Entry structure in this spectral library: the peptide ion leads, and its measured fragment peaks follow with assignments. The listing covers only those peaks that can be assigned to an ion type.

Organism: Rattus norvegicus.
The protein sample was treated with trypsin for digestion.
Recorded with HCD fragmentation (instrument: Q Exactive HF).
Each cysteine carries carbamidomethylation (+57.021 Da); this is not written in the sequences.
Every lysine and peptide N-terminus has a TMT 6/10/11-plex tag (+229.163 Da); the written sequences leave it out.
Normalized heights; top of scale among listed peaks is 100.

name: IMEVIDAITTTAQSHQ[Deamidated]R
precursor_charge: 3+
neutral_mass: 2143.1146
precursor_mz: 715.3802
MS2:
(175.118; 17) = y_1
(211.106; 16) = int(EV-18)
(229.119; 35) = int(EV)
(230.171; 52) = whole tag
(528.248; 23) = y_4
(603.328; 41) = b_3
(656.314; 25) = y_5
(702.407; 85) = b_4
(727.351; 34) = y_6
(815.474; 17) = b_5
(828.400; 51) = y_7
(929.444; 55) = y_8
(930.520; 70) = b_6
(1001.551; 73) = b_7
(1030.491; 100) = y_9
ID confidence: 90%

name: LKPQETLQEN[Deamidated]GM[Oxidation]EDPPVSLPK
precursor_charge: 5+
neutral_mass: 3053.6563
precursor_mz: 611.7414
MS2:
(101.072; 10) = imm. Q
(230.171; 35) = whole tag
(237.168; 34) = y_2(2+)
(294.182; 7) = int(PPV)
(376.277; 59) = y_1
(381.214; 9) = int(PPVS)
(473.330; 100) = y_2
(527.838; 11) = b_5(2+)
(578.361; 23) = b_6(2+)
(634.905; 17) = b_7(2+)
(673.446; 8) = y_4
(698.934; 19) = b_8(2+)
(820.968; 8) = b_10(2+)
(821.464; 9) = b_10(2+) 13C
(849.477; 8) = b_11(2+)
(1045.030; 17) = b_14(2+)
(1064.614; 14) = y_8-17
ID confidence: 90%